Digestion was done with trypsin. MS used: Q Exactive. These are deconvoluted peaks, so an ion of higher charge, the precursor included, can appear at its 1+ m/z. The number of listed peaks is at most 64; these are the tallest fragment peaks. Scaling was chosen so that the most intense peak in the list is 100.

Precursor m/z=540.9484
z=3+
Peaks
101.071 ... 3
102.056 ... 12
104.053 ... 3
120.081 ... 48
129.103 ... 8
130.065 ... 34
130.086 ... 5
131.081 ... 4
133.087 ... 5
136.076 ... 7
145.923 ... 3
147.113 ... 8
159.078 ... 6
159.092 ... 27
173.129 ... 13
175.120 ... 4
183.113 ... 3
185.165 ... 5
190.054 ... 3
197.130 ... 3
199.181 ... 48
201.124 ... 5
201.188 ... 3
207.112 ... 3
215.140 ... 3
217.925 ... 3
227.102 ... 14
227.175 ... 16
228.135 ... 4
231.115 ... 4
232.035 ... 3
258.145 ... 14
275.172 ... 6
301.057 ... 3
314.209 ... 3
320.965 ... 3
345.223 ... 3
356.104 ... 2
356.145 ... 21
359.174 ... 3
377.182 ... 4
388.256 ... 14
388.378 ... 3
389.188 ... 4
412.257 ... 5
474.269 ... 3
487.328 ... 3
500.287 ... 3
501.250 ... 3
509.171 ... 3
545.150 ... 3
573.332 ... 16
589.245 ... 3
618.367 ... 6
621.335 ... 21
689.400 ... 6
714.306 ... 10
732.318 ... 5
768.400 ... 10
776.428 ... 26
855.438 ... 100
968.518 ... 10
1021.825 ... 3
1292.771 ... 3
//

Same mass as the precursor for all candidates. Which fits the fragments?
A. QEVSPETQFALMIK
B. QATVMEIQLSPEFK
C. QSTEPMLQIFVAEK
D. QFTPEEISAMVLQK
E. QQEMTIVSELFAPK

Candidate D: QFTPEEISAMVLQK.

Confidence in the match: 0.99
Ions assigned:
y1	147.113
y2	275.172
y3	388.256
y4	487.328
y5	618.367
y6	689.400
y7	776.428
b3	377.182
b6	732.318
y1-H2O	129.103
y1-NH3	130.086
y2-NH3	258.145
b3-H2O	359.174
b6-H2O	714.306
a1	101.071
internal-PEE	356.145
internal-SAMV	389.188
immonium E	102.056
immonium M	104.053
immonium F	120.081